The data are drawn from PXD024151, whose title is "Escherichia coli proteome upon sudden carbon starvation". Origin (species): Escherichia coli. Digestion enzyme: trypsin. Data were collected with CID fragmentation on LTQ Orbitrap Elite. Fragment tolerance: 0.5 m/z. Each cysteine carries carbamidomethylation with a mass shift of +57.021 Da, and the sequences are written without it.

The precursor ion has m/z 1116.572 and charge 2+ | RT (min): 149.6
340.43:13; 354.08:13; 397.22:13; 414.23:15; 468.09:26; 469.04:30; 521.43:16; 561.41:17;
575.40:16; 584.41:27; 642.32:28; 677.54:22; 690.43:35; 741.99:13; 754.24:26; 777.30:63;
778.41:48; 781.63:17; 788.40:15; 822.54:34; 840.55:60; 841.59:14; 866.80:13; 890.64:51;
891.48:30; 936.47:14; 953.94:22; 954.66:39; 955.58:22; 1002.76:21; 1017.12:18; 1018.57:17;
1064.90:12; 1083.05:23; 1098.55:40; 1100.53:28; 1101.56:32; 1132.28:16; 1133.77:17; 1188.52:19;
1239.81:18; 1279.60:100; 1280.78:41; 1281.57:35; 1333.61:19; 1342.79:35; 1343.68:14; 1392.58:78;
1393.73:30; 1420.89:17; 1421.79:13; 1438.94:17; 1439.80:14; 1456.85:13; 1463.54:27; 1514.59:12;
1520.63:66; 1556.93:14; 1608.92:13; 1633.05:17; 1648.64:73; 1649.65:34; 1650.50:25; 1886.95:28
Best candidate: AQLGDVQQIFNQLSDDIATR
Match confidence: firm, 99%
Could also be: nothing close
PTMs: none
Molecular formula: C95H154N28O34
Backbone bonds with an ion: 11 of 19
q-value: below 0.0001
Source protein: Uncharacterized protein YbiU (ybiU, P75791)
Protein positions: 27-46
Protein's organism: Escherichia coli
Measured neutral mass: 2231.129 Da
Ion assignments: [(1279.60, "y_11"), (1392.58, "y_12"), (1648.64, "y_14"), (1520.63, "y_13"), (777.30, "y_7"), (840.55, "b_8"), (890.64, "y_8"), (1280.78, "y_11 iso1"), (1342.79, "b_12"), (690.43, "y_6"), (822.54, "b_8-H2O"), (1649.65, "y_14 iso1"), (1393.73, "y_12 iso1"), (891.48, "y_8 iso1"), (1100.53, "b_10"), (584.41, "b_6"), (468.09, "b_5-NH3"), (1017.12, "y_18++"), (1018.57, "y_9"), (575.40, "y_5"), (841.59, "b_8 iso1"), (1343.68, "b_12 iso1"), (936.47, "b_9-NH3")]